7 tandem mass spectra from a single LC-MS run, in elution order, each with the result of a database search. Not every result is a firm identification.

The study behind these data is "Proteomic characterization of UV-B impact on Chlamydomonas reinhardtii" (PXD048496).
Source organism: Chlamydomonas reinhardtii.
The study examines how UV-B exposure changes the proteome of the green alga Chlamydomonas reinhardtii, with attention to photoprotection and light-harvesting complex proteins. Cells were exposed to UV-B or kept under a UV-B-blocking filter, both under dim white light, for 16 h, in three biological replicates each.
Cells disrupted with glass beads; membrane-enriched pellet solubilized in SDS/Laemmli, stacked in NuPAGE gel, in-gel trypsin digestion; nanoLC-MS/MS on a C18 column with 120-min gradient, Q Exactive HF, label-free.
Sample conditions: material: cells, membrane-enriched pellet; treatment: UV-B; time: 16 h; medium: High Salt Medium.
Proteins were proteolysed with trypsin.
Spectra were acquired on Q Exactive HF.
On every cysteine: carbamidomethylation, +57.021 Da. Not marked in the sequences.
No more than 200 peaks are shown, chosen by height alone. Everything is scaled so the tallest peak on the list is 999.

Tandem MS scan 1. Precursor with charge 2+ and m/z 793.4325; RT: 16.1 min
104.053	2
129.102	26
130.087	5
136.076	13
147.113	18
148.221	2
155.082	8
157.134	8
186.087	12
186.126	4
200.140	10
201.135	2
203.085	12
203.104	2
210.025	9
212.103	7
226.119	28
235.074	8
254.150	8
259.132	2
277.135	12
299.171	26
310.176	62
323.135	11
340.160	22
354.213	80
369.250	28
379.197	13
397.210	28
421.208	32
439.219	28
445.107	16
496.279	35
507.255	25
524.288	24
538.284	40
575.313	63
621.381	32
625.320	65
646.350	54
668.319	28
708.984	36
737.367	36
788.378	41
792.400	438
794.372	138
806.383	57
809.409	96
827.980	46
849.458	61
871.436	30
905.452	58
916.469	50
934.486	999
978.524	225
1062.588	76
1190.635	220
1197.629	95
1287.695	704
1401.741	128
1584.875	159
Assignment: LANPGAKPGIEVEYK
Assignment confidence: 0.99
Calculated monoisotopic mass: 1584.8512 Da
Precursor mass error: -0.4 ppm
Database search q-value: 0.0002
Precursor neutral mass: 1584.850 Da
Residues the ladder does not order: L1-A2, G5-A6, P8-E11
Labelled peaks:
934.486 → y8+
1287.695 → y12+
1190.635 → y11+
1401.741 → y13+
354.213 → int. PGAK
1062.588 → y9+
625.320 → int. PGIEVE
310.176 → y2+
916.469 → y8-H2O+
538.284 → y4+
496.279 → int. PGIEV
421.208 → y3-H2O+
226.119 → int. PGA
439.219 → y3+
397.210 → int. PGIE
129.102 → y1-H2O+
299.171 → b3+
507.255 → b6-NH3+
524.288 → b6+
340.160 → int. ANPG
147.113 → y1+
379.197 → b4-NH3+
136.076 → immonium Y
186.087 → int. AN
200.140 → int. AK
157.134 → a2+
155.082 → int. PG
212.103 → int. NP
130.087 → y1-NH3+

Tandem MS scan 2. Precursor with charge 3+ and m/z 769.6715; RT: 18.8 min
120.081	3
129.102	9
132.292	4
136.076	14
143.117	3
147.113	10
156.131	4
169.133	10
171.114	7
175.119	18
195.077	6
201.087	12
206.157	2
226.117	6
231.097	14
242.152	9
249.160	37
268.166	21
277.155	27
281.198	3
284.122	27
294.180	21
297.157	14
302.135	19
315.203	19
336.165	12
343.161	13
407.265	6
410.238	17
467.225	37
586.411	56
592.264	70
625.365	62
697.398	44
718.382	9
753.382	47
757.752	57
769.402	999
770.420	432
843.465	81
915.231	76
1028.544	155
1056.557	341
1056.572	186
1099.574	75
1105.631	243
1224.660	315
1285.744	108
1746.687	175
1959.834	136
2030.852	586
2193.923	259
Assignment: IYANVCNEREPEYSDYER
Assignment confidence: 0.90
Calculated monoisotopic mass: 2305.9910 Da
Precursor mass error: +0.7 ppm
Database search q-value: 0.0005
Precursor neutral mass: 2305.993 Da
Residues the ladder does not order: A3-D15, Y16-E17
Labelled peaks:
2030.852 → y16+
2193.923 → y17+
467.225 → y3+
249.160 → a2+
277.155 → b2+
175.119 → y1+
136.076 → immonium Y

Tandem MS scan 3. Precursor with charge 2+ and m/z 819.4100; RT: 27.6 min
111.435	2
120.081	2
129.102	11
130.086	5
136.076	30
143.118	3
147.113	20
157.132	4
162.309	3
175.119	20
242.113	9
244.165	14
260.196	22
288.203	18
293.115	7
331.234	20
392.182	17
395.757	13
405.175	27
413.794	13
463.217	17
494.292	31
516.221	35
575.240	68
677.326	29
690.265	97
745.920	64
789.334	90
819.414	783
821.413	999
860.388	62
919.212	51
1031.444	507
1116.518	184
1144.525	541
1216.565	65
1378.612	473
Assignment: DRSTDDVAGNLYAIK
Assignment confidence: 0.99
Calculated monoisotopic mass: 1636.8057 Da
Precursor mass error: -0.1 ppm
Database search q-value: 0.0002
Precursor neutral mass: 1636.805 Da
Residues the ladder does not order: D1-D5, G9-N10
Labelled peaks:
819.414 → p++
1144.525 → b11+
1031.444 → b10+
1378.612 → b13+
1116.518 → a11+
690.265 → b6+
789.334 → b7+
575.240 → b5+
860.388 → b8+
516.221 → b10++
494.292 → y4+
136.076 → immonium Y
260.196 → y2+
147.113 → y1+
331.234 → y3+
129.102 → y1-H2O+
130.086 → y1-NH3+

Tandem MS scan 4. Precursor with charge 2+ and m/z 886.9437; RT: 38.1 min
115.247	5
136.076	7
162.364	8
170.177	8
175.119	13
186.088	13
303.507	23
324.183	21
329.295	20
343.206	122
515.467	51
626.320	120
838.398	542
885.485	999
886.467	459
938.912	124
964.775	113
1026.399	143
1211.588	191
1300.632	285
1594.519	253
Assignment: GQTSVLYSVPDAPDPAR
Assignment confidence: 0.90
Calculated monoisotopic mass: 1771.8741 Da
Precursor mass error: -0.7 ppm
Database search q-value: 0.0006
Precursor neutral mass: 1771.873 Da
Residues the ladder does not order: G1-Q2, T3-V5, L6-V9, P10-D11, A12-D14, P15-A16
Labelled peaks:
838.398 → y8+
1300.632 → y12+
343.206 → y3+
626.320 → y6+
186.088 → b2+
175.119 → y1+
136.076 → immonium Y

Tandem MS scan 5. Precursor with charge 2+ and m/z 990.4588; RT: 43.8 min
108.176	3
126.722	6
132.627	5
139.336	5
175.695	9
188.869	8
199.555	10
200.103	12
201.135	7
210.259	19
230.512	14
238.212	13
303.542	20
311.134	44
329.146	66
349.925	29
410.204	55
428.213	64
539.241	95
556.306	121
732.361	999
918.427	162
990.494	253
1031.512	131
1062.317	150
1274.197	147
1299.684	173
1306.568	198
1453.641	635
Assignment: EAQVVFDCIADPASGASSR
Assignment confidence: 0.90
Calculated monoisotopic mass: 1978.9055 Da
Precursor mass error: -1.2 ppm
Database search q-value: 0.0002
Precursor neutral mass: 1978.903 Da
Residues the ladder does not order: E1-Q3, D7-C8, A10-D11, P12-R19
Labelled peaks:
732.361 → y8+
1453.641 → y14+
1306.568 → y13+
918.427 → y10+
1031.512 → y11+
329.146 → b3+
428.213 → b4+
410.204 → b4-H2O+
311.134 → b3-H2O+
200.103 → int. AQ

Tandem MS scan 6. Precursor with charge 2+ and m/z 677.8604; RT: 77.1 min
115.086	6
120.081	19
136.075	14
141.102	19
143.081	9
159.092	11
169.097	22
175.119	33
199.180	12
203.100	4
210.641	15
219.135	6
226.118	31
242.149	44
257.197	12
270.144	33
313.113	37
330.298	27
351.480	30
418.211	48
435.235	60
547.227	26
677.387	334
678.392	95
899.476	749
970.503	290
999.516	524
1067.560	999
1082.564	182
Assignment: SSLPAGFLFPYR
Assignment confidence: 0.90
Calculated monoisotopic mass: 1353.7081 Da
Precursor mass error: -1.4 ppm
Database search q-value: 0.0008
Precursor neutral mass: 1353.706 Da
Residues the ladder does not order: S1-L3, P4-A5, G6-F9, P10-Y11
Labelled peaks:
1067.560 → y9+
899.476 → y7+
435.235 → y3+
418.211 → y3-NH3+
270.144 → b3-H2O+
175.119 → y1+
226.118 → int. PAG
169.097 → int. PA
120.081 → immonium F
141.102 → int. PA-CO
136.075 → immonium Y

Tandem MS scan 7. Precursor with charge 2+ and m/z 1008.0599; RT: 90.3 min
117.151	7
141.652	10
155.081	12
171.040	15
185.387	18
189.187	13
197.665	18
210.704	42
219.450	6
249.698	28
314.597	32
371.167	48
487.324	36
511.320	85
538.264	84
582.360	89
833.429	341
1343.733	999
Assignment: SIGPFAVPEVIHWAPGLPK
Assignment confidence: 0.60
Lower-ranked matches: something else [0.40]
Precursor neutral mass: 2014.105 Da
Labelled peaks:
1343.733 → y12+
582.360 → y6+
511.320 → y5+
155.081 → int. GP